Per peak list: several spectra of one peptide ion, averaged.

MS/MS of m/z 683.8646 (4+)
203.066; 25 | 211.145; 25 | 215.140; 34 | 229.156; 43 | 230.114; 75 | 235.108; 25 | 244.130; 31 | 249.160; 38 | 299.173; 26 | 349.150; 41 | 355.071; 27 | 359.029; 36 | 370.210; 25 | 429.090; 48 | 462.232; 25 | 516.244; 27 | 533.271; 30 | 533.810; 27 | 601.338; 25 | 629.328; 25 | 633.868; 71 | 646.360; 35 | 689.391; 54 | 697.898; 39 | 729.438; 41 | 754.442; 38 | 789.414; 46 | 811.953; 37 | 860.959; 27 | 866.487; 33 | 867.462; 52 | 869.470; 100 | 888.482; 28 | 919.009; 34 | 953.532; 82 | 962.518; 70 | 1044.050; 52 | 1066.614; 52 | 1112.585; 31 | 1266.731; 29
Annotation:
729.438 y6
953.532 y8 +SH
1066.614 y9 +I
533.810 y9^2
1266.731 y11 +SI
633.868 y11^2
697.898 y12^2 +Q
754.442 y13^2 +L
811.953 y14^2 +D
869.470 y15^2 +D
919.009 y16^2 +V
962.518 y17^2 +S
1044.050 y18^2 +Y
299.173 b3 +LAN
370.210 b4 +A
533.271 b5 +Y
646.360 b6 +L
689.391 y12-NH3^2
860.959 y15-NH3^2
516.244 b5-NH3
629.328 b6-NH3
235.108 AY internal
349.150 NAY internal
462.232 NAYL internal
Interpretation: LANAYLYSVDDLQSIISHNLAQRK
How sure: 99%
Chemical formula: C121H194N34O38 | Matched intensity: 63% | Protein match: Glutamyl-tRNA reductase (hemA, P0A6X1) | Position in protein: 292-315 | Taxon: Escherichia coli | Residues whose order the peaks leave open: L1-N3, S14-I15, S17-H18, N19-K24

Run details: The sample is from Escherichia coli. Dissociation method: HCD.